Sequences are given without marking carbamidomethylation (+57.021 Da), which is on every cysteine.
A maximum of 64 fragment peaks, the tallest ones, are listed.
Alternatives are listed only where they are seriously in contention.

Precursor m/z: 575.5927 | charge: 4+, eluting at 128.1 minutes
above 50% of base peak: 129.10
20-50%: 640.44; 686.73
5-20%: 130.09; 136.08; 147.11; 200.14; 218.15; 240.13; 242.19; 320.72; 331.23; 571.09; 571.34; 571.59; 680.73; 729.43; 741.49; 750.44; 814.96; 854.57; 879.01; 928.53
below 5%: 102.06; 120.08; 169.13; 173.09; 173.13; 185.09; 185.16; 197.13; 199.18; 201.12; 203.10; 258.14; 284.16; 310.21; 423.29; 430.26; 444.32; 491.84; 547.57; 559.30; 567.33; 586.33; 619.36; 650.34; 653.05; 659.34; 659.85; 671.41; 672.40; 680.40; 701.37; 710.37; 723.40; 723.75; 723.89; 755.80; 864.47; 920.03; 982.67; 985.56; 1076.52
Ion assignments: y1 +K (147.11), y2 +A (218.15), y3 +L (331.23), y4 +L (444.32), y6 +PV (640.44), y6^2 (320.72), y7 +T (741.49), y8 +L (854.57), y9 +K (982.67), y9^2 (491.84), y12^2 +TEE (671.41), y14^2 +SA (750.44), y15^2 +E (814.96), y16^2 +K (879.01), y18^3 +TV (653.05), y19^3 +T (686.73), y20^3 +K (729.43), b2 +IK (242.19), b12^2 (659.34), b13^2 +K (723.40), b16^3 +LTP (586.33), b17^2 +V (928.53), b17^3 (619.36), y1-18 (129.10), y1-17 (130.09), y2-18 (200.14), y2-17 (201.12), y17-17^2 (920.03), b12-18^2 (650.34), parent-18^4 (571.09), parent-17^4 (571.34), int PV-28 (169.13), int AT (173.09), int TT-18 (185.09), int PV (197.13), int TT (203.10), int KE-18 (240.13), int KE (258.14), int PVL (310.21), int PVLL (423.29), int KTTV (430.26), imm. E (102.06), parent-17^4 iso1 (571.59)
Putative IDs:
1. IKTTVKESATEEKLTPVLLAK (99%)
PTMs: none
Molecular formula: C103H183N25O33
Calculated mass: 2298.3410 Da
Error: +0.3 ppm
Intensity explained: 83%
Backbone bonds with an ion: 16 of 20
Protein's organism: Homo sapiens

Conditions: Biological source: Homo sapiens. Experimental condition: strain: HCC1143; material: cells; extract: HLA class I bound peptides (immunoprecipitation); method: Q Exactive. Fragmentation by HCD.